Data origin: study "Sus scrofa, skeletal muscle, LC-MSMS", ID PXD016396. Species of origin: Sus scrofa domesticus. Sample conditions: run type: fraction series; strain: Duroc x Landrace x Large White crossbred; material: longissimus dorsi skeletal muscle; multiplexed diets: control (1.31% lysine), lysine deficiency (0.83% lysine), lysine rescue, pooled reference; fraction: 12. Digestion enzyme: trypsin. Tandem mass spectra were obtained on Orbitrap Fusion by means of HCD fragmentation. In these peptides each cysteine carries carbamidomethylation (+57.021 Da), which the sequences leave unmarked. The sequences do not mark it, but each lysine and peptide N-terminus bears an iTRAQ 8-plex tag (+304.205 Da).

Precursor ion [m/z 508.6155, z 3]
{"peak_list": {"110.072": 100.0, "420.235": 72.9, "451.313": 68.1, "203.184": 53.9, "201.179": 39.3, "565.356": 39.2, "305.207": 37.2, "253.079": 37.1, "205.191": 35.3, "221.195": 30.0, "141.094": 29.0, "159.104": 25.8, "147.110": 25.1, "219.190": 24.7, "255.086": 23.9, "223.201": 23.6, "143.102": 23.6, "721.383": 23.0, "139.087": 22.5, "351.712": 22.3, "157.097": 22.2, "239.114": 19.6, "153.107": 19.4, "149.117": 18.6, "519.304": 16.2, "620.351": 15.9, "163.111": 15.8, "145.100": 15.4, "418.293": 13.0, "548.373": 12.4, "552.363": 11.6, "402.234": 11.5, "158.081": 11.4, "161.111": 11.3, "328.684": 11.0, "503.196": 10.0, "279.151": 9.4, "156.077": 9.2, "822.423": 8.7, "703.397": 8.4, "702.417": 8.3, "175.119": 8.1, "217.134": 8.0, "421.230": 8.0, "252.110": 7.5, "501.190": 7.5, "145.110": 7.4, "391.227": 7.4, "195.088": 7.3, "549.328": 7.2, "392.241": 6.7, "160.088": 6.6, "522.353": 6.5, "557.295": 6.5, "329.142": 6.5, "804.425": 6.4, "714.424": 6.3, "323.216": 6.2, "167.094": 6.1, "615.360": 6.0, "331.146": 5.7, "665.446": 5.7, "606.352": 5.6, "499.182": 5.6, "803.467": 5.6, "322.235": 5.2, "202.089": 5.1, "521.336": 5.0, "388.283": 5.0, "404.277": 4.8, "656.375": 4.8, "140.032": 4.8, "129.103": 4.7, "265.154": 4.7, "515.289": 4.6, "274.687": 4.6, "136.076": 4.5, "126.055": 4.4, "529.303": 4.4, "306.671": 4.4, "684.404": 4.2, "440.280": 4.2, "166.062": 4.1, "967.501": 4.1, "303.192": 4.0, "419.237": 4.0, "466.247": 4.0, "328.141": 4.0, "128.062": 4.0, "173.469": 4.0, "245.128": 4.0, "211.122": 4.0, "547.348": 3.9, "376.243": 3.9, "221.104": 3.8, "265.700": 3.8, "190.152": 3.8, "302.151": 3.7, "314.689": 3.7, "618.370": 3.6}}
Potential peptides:
1. PFGN(deam)THNK [0.99]
Error: -7.0 ppm
Backbone bonds with an ion: 6 of 7
Observed mass: 1522.825 Da
Fragment matches: 110.07 = immonium H, 351.71 = y3++, 402.23 = y4++, 451.31 = y1, 521.34 = a2, 547.35 = y2-H2O, 549.33 = b2, 565.36 = y2, 606.35 = b3, 684.40 = y3-H2O, 702.42 = y3, 721.38 = b4, 803.47 = y4, 804.43 = b5-H2O, 822.42 = b5